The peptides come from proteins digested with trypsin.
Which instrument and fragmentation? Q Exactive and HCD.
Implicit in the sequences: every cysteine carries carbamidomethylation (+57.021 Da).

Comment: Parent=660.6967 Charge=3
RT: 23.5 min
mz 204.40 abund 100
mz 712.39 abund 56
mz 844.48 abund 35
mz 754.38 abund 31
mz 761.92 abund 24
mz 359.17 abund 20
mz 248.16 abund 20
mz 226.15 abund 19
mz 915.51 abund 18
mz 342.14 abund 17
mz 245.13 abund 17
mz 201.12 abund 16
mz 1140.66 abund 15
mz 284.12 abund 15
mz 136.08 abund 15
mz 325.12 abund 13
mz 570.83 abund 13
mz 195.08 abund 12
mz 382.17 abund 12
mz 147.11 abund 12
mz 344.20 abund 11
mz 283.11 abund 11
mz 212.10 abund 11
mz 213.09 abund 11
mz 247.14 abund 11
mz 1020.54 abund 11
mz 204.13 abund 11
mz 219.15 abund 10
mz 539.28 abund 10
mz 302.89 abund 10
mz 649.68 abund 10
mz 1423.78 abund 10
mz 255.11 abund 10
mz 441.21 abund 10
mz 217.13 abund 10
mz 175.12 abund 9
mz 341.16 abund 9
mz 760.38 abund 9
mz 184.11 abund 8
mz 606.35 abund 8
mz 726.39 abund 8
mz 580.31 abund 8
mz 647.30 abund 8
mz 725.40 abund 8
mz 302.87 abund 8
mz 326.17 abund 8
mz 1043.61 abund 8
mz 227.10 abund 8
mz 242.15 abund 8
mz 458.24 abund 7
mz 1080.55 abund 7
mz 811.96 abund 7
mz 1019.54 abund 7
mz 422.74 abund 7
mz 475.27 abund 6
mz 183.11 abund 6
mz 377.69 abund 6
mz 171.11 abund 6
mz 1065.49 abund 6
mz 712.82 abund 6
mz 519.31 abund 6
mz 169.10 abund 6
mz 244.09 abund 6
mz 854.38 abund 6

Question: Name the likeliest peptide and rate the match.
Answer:
1. NPFVVPDAPKAPEVTAVTK 99%

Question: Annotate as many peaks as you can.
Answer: y14 2+ (712.39), y8 (844.48), y15 2+ (761.92), b3 (359.17), y2 (248.16), int(PK) (226.15), y9 (915.51), b3-NH3 (342.14), int(PF) (245.13), y4-NH3 2+ (201.12), y11 (1140.66), int(PDA) (284.12), y11 2+ (570.83), b2-NH3 (195.08), y1 (147.11), int(PFV) (344.20), b2 (212.10), int(PD) (213.09), int(FV) (247.14), int(FV-CO) (219.15), y14 (1423.78), b4-NH3 (441.21), int(PF-CO) (217.13), b3-H2O (341.16), a2 (184.11), y12 2+ (606.35), int(PDAPKA) (580.31), int(PEV) (326.17), y10 (1043.61), int(PE) (227.10), b4 (458.24), y8 2+ (422.74), int(AV) (171.11), y5 (519.31), int(AP) (169.10)

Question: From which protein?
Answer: Titin (Ttn, A2ASS6), residues 24521 to 24539.

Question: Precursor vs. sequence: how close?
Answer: The error is -2.3 ppm, given a calculated m/z of 660.6982.

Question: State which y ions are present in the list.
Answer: y1, y2, y5, y8, y9, y10, y11, y12, y14 and y15.

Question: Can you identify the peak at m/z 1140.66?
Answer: That's y11 at m/z 1140.66, in other words the last 11 residues (PKAPEVTAVTK), charge 1+.